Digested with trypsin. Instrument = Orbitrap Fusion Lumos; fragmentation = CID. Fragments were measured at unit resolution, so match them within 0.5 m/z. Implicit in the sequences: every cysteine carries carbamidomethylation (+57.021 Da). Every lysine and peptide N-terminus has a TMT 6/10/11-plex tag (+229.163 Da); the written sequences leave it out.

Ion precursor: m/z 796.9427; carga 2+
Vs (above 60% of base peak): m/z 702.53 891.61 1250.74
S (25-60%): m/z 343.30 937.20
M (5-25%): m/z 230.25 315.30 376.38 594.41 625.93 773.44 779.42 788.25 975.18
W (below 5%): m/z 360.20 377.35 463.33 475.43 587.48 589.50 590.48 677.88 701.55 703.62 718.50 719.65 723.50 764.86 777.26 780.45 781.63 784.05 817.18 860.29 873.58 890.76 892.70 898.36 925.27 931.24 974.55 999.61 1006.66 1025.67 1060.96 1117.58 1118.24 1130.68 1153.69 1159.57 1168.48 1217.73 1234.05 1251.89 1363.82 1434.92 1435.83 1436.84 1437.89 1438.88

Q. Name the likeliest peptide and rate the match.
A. IPFDPAEMSK (secure)

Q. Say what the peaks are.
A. 315.30 is a(1), 343.30 is b(1), 376.38 is y(1), 377.35 is y(1) iso1, 463.33 is y(2), 587.48 is b(3), 594.41 is y(3), 625.93 is y(9)++, 702.53 is b(4), 703.62 is b(4) iso1, 723.50 is y(4), 781.63 is b(5)-H2O, 788.25 is p-H2O++, 873.58 is y(6)-H2O, 891.61 is y(6), 892.70 is y(6) iso1, 999.61 is b(7), 1006.66 is y(7), 1130.68 is b(8), 1217.73 is b(9), 1250.74 is y(9), 1251.89 is y(9) iso1

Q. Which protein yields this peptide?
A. Antiviral innate immune response receptor RIG-I (RIGI, O95786), residues 916 to 925.

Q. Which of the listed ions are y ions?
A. y1, y2, y3, y4, y6, y7 and y9.